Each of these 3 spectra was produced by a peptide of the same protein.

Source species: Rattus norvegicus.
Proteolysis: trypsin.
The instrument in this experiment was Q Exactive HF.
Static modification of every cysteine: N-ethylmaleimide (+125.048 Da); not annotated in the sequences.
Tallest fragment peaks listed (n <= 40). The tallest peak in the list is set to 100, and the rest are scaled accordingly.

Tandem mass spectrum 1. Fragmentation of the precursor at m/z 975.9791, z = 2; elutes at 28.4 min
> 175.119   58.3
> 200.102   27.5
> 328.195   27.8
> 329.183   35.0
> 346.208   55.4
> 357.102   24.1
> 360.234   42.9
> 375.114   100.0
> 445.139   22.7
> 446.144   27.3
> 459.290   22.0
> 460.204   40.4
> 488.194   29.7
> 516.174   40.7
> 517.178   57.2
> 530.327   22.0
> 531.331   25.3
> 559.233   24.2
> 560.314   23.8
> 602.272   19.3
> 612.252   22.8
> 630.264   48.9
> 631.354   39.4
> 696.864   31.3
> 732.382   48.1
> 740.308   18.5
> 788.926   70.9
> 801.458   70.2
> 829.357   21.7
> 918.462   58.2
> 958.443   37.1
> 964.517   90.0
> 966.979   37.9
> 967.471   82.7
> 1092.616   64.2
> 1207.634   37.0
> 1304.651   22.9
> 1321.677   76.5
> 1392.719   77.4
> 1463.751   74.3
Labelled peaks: 175.12 = y1 +R; 360.23 = y3 +GK; 560.31 = y5 +AE; 631.35 = y6 +A; 801.46 = y8 +GL; 964.52 = y9 +Y; 1092.62 = y10 +K; 1207.63 = y11 +D; 1321.68 = y12 +N; 1392.72 = y13 +A; 696.86 = y13^2; 1463.75 = y14 +A; 732.38 = y14^2; 788.93 = y15^2 +I; 918.46 = y18^2 +GSD; 375.11 = b4; 488.19 = b5 +I; 559.23 = b6 +A; 630.26 = b7 +A; 1304.65 = y12-NH3; 357.10 = b4-H2O; 460.20 = a5; 602.27 = a7; 966.98 = p-H2O^2; 967.47 = p-NH3^2
Match: DGSDIAANDKYGLAAEGKR
Assignment confidence: 0.99

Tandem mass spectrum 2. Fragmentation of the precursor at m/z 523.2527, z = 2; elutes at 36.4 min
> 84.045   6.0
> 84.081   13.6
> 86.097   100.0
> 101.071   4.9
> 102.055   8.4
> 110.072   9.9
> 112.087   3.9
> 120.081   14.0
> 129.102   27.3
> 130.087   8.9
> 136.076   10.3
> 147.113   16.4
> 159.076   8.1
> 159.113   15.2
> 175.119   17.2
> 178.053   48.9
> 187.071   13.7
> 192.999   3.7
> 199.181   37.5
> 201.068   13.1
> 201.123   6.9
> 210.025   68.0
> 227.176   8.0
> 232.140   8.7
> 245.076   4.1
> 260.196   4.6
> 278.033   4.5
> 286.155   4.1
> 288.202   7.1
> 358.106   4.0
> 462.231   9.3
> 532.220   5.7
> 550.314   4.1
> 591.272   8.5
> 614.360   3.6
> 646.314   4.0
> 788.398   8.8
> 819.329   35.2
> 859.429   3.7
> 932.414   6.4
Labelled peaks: 175.12 = y1 +R; 232.14 = y2 +G; 462.23 = y4 +TE; 591.27 = y5 +E; 819.33 = y6 +C; 932.41 = y7 +L; 227.18 = b2 +LL; 199.18 = a2; 84.05 = E-H2O immonium; 86.10 = L/I immonium; 102.06 = E immonium; 112.09 = R-NH3 immonium
Match: LLCETEGR
Assignment confidence: 0.99

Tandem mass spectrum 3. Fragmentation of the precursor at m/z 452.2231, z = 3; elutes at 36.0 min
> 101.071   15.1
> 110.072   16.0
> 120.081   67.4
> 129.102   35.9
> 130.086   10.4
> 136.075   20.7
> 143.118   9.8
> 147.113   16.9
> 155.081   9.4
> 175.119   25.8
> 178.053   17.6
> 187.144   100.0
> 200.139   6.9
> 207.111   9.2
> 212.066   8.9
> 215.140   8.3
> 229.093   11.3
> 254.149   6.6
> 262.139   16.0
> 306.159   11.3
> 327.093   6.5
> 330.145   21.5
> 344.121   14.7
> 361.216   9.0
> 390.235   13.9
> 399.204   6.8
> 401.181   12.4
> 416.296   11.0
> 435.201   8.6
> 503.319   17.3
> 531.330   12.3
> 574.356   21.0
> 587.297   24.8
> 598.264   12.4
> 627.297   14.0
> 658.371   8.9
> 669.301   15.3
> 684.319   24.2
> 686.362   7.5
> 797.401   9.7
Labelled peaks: 175.12 = y1 +R; 306.16 = y2 +M; 435.20 = y3 +E; 598.26 = y4 +Y; 669.30 = y5 +A; 587.30 = b5; 686.36 = b6 +V; 658.37 = a6; 136.08 = Y immonium
Match: RMIEGVAYEMR
Assignment confidence: 0.99

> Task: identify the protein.
Myosin-binding protein C, cardiac-type (Mybpc3, P56741).

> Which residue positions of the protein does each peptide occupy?
DGSDIAANDKYGLAAEGKR (45-63), LLCETEGR (717-724), RMIEGVAYEMR (835-845).

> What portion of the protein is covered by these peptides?
The covered part amounts to 38 of 1274 residues (3%).